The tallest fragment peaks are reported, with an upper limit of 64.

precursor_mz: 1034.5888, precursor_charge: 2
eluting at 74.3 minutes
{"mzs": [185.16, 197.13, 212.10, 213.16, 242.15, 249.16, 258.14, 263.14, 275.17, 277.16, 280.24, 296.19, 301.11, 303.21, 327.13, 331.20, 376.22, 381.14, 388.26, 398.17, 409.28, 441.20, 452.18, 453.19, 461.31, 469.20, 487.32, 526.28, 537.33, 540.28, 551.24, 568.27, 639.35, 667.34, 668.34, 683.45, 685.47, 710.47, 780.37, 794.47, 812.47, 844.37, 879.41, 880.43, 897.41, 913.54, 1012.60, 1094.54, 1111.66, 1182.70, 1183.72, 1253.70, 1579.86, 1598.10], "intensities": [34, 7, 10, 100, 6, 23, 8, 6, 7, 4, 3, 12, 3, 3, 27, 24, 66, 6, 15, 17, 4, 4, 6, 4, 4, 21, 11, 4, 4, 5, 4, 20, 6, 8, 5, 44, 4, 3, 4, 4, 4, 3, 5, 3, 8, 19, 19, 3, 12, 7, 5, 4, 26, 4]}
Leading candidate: IVYIPNDAAVVTEPVVLQK
P(correct): 99%
Chemical formula: C96H158N22O28; Theoretical neutral mass: 2067.1616 Da; Precursor mass error: +0.7 ppm; Bonds covered: 12 of 18; Taxon: Streptococcus pneumoniae; Stretches of unproven order: I1-V2, P5-A8, P14-V15, Q18-K19
What each peak is:
* 213.16 = b2
* 376.22 = b3
* 683.45 = y6
* 185.16 = a2
* 327.13 = PND internal
* 1579.86 = y15
* 249.16 = YI-CO internal
* 469.20 = PNDAA internal
* 568.27 = PNDAAV internal
* 913.54 = y8
* 1012.60 = y9
* 398.17 = PNDA internal
* 388.26 = y3
* 296.19 = PVV internal
* 1111.66 = y10
* 487.32 = y4
* 212.10 = PN internal
* 258.14 = y2-NH3
* 197.13 = PV internal
* 1182.70 = y11
* 275.17 = y2
* 242.15 = LQ internal
* 812.47 = y7
* 277.16 = YI internal
* 794.47 = y7-H2O

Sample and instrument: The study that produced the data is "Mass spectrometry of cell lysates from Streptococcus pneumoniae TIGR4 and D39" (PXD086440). Organisms in this study: Streptococcus pneumoniae TIGR4 and Streptococcus pneumoniae D39. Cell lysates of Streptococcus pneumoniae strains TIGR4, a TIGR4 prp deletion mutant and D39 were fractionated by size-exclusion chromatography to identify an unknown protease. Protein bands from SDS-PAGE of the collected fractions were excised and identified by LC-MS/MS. Sample details: strain: D39; genotype: wild type; material: cell lysate; extract: size-exclusion fractions 4-5, >10 kDa, SDS-PAGE band. Proteins were subjected to digestion with trypsin. The instrument used was Q Exactive HF.